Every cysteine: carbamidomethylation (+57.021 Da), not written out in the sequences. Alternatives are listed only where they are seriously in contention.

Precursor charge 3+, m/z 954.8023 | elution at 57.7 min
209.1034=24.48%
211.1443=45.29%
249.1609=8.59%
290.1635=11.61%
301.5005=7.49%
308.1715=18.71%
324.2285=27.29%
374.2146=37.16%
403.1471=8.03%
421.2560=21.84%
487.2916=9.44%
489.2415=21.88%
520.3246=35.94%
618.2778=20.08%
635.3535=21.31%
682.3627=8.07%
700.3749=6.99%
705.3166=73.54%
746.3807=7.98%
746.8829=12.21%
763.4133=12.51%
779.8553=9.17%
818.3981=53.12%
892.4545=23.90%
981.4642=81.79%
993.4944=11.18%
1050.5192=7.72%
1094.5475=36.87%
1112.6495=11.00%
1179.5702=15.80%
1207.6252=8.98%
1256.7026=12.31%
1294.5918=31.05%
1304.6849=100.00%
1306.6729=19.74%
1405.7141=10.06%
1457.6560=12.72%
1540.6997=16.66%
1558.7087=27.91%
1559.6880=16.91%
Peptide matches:
1. HAVLVDQETGEDYTPLLYLSEDQAR (prob. 0.99)
Formula: C125H192N32O45
Share of listed intensity explained: 86%
Cleavages seen: 20 of 24
Residues whose order the peaks leave open: H1-A2, S20-E21, Q23-R25
Interpreted peaks: 209.1034 = b2, 211.1443 = int(PL), 290.1635 = b3-H2O, 308.1715 = b3, 324.2285 = int(PLL), 374.2146 = y3, 403.1471 = int(TGED), 421.2560 = b4, 487.2916 = int(PLLY), 489.2415 = y4, 520.3246 = b5, 635.3535 = b6, 705.3166 = y6, 746.3807 = b7-NH3, 763.4133 = b7, 779.8553 = b14(2+), 818.3981 = y7, 892.4545 = b8, 981.4642 = y8, 993.4944 = b9, 1050.5192 = b10, 1094.5475 = y9, 1179.5702 = b11, 1207.6252 = y10, 1294.5918 = b12, 1304.6849 = y11, 1457.6560 = b13, 1540.6997 = b14-H2O, 1558.7087 = b14

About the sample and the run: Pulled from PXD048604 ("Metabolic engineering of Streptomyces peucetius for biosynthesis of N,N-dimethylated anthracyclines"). Sampled organism(s): Streptomyces peucetius subsp. caesius. Cleavage enzyme: trypsin. Instrument: Q Exactive HF, HCD.